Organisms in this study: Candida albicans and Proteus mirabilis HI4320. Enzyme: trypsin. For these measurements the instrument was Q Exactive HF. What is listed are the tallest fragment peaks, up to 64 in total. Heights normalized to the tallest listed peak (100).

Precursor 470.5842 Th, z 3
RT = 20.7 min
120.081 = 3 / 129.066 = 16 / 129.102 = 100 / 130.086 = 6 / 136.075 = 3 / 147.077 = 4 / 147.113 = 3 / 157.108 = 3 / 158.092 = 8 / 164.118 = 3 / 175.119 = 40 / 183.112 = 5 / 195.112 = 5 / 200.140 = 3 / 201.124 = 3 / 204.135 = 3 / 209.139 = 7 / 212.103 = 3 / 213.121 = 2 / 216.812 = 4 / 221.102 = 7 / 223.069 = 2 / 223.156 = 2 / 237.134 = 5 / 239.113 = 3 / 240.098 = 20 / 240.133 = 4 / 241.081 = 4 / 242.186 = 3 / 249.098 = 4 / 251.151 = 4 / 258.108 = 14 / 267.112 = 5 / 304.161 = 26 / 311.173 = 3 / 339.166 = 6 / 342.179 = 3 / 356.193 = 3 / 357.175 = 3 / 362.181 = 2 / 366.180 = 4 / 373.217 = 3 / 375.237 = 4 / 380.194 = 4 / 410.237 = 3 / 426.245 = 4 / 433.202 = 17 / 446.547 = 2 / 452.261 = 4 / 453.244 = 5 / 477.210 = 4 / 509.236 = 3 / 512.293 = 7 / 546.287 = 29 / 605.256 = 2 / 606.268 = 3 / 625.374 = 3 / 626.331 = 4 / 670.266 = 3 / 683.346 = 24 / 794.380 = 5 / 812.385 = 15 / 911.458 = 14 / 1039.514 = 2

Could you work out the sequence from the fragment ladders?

The precursor ion (m/z 470.5842, charge 3+) has a neutral mass of 1408.731 Da.

Reading the y ions from the C-terminus, with water plus a proton (19.018) as the start:
y1 175.119: +156.101 = R
y2 304.161: +129.042 = E
y3 433.202: +129.041 = E
y4 546.287: +113.085 = L/I
y5 683.346: +137.059 = H
y6 812.385: +129.039 = E
y7 911.458: +99.073 = V
y8 1039.514: +128.056 = Q
Mass difference, last y ion to MH+: 370.22 = an unread stretch

From these steps alone: [370.22]QVEHLEER. Any L could be I.

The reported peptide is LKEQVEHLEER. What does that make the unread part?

370.22 Da is LKE, whose residues add up to 370.222.
Calculated mass 1408.731 Da; observed 1408.731 Da.

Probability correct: 98%
Annotation: 175.12 = y1, 304.16 = y2, 433.20 = y3, 546.29 = y4, 683.35 = y5, 342.18 = y5++, 812.39 = y6, 911.46 = y7, 1039.51 = y8, 242.19 = b2, 157.11 = y1-H2O, 158.09 = y1-NH3, 794.38 = y6-H2O, 339.17 = internal EQV-H2O, 357.18 = internal EQV, 362.18 = internal EHL-H2O, 380.19 = internal EHL, 509.24 = internal EHLE